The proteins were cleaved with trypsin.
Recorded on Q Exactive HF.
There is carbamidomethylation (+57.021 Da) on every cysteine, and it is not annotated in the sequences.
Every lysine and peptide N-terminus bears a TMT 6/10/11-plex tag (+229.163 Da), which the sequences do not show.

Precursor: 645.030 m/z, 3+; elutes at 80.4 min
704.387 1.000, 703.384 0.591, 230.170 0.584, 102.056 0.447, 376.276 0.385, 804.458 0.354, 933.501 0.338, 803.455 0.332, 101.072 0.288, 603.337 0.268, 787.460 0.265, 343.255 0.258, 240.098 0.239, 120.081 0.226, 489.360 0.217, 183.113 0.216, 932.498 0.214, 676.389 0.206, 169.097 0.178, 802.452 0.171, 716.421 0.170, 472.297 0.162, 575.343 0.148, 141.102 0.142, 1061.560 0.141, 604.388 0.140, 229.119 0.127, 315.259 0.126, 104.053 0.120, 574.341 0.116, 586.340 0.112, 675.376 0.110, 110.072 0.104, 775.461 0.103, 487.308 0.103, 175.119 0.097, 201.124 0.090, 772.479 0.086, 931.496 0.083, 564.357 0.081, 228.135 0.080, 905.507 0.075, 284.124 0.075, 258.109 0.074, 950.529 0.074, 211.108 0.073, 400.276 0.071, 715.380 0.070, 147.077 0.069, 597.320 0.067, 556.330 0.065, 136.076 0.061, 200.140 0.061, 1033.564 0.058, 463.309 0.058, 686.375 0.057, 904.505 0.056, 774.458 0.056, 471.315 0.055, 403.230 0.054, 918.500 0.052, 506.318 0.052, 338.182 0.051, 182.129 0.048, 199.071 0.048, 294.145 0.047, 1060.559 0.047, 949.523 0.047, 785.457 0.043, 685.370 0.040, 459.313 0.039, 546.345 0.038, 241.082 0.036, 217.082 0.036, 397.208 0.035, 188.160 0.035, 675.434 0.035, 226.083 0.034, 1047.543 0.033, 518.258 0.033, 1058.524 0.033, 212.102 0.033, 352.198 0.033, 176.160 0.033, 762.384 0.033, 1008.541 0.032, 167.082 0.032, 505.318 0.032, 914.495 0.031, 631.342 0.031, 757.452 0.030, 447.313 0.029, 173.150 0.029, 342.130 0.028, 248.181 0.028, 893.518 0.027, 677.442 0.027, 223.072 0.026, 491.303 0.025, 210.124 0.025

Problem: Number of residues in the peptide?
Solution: It contains 13 residues.

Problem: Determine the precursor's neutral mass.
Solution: M = (m/z − 1.00728) × 3 = 1932.068 Da.

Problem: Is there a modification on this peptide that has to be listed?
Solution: None.

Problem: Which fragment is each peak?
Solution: 376.276 = y1; 489.360 = y2; 604.388 = y3; 772.479 = y5; 343.255 = b1; 472.297 = b2; 603.337 = b3; 716.421 = b4; 787.460 = b5; 918.500 = b6; 1047.543 = b7; 315.259 = a1; 575.343 = a3; 284.124 = int. PAD; 397.208 = int. PADL; 102.056 = imm(E); 104.053 = imm(M); 230.170 = whole tag

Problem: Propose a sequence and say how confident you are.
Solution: LEMIAMENPADLK
Probability correct: 0.90
Other contenders: none